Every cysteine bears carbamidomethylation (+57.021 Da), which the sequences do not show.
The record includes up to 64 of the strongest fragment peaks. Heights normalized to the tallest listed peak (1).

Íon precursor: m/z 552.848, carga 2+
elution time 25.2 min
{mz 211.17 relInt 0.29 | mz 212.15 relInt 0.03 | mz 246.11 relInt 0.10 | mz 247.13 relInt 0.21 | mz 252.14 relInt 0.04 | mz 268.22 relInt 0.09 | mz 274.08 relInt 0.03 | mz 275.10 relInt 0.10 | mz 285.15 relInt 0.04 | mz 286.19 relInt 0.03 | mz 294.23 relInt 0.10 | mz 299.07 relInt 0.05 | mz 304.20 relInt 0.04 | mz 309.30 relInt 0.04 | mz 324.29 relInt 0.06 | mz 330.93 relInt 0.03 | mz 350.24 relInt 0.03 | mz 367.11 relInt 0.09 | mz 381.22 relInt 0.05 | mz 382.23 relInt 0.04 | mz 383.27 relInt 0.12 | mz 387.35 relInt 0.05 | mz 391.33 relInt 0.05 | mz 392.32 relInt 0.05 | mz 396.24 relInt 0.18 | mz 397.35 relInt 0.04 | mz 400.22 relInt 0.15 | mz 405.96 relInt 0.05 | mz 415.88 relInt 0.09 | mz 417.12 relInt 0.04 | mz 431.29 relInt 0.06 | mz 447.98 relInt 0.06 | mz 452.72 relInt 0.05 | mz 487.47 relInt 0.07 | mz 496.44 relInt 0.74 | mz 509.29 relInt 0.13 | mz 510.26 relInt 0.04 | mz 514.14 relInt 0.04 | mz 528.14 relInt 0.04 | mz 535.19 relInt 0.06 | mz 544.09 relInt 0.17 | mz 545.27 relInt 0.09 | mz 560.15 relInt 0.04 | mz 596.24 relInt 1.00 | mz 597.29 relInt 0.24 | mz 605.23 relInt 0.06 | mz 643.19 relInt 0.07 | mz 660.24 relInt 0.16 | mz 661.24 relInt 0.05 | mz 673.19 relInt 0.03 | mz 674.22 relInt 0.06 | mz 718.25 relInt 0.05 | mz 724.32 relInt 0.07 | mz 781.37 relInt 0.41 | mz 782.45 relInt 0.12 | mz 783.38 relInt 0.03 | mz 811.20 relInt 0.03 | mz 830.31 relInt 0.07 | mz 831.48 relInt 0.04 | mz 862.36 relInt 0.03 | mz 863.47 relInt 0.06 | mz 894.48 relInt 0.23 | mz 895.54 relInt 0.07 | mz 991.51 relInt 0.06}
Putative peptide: IPIGKPVPGAR - 0.50; or LPIGKPVPGAR - 0.50
Leucine and isoleucine cannot be told apart here.
Neutral mass: 1103.681 Da
Interpreted peaks, taking the likeliest candidate: 246.11 is y2 | 400.22 is y4 | 596.24 is y6 | 724.32 is y7 | 781.37 is y8 | 894.48 is y9 | 991.51 is y10 | 496.44 is y10²⁺ | 211.17 is b2 | 324.29 is b3 | 381.22 is b4 | 509.29 is b5 | 285.15 is y3-H2O | 544.09 is precursor-H2O²⁺ | 510.26 is b5 M+1 | 597.29 is y6 M+1 | 782.45 is y8 M+1 | 895.54 is y9 M+1

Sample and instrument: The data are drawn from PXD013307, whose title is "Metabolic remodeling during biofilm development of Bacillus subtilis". Organism: Bacillus subtilis subsp. subtilis NCIB 3610 = ATCC 6051 = DSM 10. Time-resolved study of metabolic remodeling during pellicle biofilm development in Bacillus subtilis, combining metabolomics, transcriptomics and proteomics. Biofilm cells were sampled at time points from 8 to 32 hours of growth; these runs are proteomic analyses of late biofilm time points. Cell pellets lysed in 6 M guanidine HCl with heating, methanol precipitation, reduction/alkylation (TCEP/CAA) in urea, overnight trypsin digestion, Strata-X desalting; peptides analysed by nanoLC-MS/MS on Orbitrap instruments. The sample: strain: NCIB 3610; material: pellicle biofilm cells; time: 28 h. The peptides come from proteins digested with trypsin. Fragmentation: HCD. Fragment m/z values are accurate only to about 0.5.